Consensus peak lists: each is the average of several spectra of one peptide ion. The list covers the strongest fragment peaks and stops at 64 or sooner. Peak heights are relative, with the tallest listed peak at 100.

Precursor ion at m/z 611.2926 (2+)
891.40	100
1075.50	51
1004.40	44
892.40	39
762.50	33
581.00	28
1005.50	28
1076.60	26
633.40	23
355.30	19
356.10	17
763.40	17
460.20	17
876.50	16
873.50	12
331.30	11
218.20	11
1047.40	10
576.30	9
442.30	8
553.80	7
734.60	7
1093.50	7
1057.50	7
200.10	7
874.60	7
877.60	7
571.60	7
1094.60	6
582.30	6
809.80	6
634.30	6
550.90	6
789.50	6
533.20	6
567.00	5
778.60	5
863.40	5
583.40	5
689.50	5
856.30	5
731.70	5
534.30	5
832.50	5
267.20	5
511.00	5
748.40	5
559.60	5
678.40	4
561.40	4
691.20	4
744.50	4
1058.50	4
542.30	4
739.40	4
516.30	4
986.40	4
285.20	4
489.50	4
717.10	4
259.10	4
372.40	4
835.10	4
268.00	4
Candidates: {"RM[Oxidation]EAEEELAK": "99%"}
Mods: oxidation on M2
Formula: C49H84N14O20S
Calculated monoisotopic mass: 1220.5707 Da
Intensity explained: 62%
Species: Schizosaccharomyces pombe
Order taken from the database: R1-E3, A4-E5
Fragment ions: 200.10 [y2-H2O], 218.20 [y2], 331.30 [y3], 442.30 [y4-H2O], 460.20 [y4], 633.40 [b5], 634.30 [b5 isotope], 762.50 [b6], 763.40 [b6 isotope], 789.50 [y7], 873.50 [b7-H2O], 874.60 [b7-H2O isotope], 891.40 [b7], 892.40 [b7 isotope], 986.40 [b8-H2O], 1004.40 [b8], 1005.50 [b8 isotope], 1047.40 [y9-H2O or a9], 1057.50 [b9-H2O], 1075.50 [b9], 1076.60 [b9 isotope]

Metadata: The sample was taken from Schizosaccharomyces pombe. MS/MS fragmentation: CID. MS2 resolution: low (0.5 m/z tolerance).